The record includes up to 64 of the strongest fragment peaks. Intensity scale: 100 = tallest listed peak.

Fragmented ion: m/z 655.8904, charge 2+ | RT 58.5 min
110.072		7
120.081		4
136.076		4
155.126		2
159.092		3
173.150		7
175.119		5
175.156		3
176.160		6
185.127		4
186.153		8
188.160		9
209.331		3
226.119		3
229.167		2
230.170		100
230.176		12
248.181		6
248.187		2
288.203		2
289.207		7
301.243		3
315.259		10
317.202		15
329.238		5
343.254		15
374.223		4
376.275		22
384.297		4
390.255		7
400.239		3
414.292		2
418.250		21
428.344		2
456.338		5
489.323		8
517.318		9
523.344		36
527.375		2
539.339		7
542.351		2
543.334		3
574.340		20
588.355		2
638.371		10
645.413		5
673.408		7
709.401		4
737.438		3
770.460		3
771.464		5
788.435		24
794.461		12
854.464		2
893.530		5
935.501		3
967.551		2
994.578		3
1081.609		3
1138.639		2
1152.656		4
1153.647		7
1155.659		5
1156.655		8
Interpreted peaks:
mz,ion
376.275,y1
523.344,y2
638.371,y3
737.438,y4
794.461,y5
893.530,y6
994.578,y7
317.202,b1
418.250,b2
517.318,b3
574.340,b4
673.408,b5
788.435,b6
935.501,b7
400.239,b2-H2O
289.207,a1
390.255,a2
489.323,a3
645.413,a5
120.081,immonium F
230.170,cleaved tag
Sequences that fit:
1) [+229.1629]-STVGVDFK[+229.1629] [99%]
Formula: C54[13C]8H101N11[15N]2O17
Precursor mass error: +1.1 ppm
Intensity explained: 62%
Bonds covered: 7 of 7
Source protein: Ras-related protein Rab-12 (RAB12, Q6IQ22)
Organism: Homo sapiens
Neutral mass: 1309.766 Da
Residues the ladder does not order: none

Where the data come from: The sample was sourced from Homo sapiens. Sample conditions: run type: fraction series; material: cells; fraction: 5. Proteolysis: trypsin. Peptides were fragmented with HCD and the spectra were recorded on Q Exactive HF.